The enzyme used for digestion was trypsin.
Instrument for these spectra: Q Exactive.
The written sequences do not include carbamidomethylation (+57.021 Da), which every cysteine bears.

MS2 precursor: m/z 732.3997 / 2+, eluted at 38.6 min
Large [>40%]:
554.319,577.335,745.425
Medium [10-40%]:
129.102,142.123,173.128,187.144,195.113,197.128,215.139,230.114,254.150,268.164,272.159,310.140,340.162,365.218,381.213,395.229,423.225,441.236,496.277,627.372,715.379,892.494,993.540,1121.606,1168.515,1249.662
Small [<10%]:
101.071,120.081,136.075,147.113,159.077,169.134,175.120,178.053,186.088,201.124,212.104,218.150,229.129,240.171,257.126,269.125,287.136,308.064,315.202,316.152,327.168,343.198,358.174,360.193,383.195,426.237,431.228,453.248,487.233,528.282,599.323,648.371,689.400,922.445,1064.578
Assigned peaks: 147.11 (y1 +K); 218.15 (y2 +A); 381.21 (y3 +Y); 577.34 (y5 +PV); 648.37 (y6 +A); 745.43 (y7 +P); 892.49 (y8 +F); 993.54 (y9 +T); 1064.58 (y10 +A); 1121.61 (y11 +G); 1249.66 (y13 +GA); 215.14 (b2 +LT); 272.16 (b3 +G); 343.20 (b4 +A); 129.10 (y1-H2O); 201.12 (y2-NH3); 197.13 (b2-H2O); 254.15 (b3-H2O); 453.25 (b6-H2O); 187.14 (a2); 315.20 (a4); 159.08 (int(TG)); 186.09 (int(GAG)); 212.10 (int(TGA-H2O)); 230.11 (int(TGA)); 257.13 (int(GAGA)); 268.16 (int(APV)); 287.14 (int(TGAG)); 360.19 (int(PVY)); 365.22 (int(PAPV)); 431.23 (int(APVY)); 528.28 (int(PAPVY)); 599.32 (int(PAPVYA)); 120.08 (imm F); 136.08 (imm Y)
Suggested sequence: LTGAGATFPAPVYAK (0.99)
Modified residues: none
Formula: C69H106N16O19
Error: +1.9 ppm
Matched intensity: 60%
Backbone bonds with an ion: 12 of 14
Specificity: one end was not made by the enzyme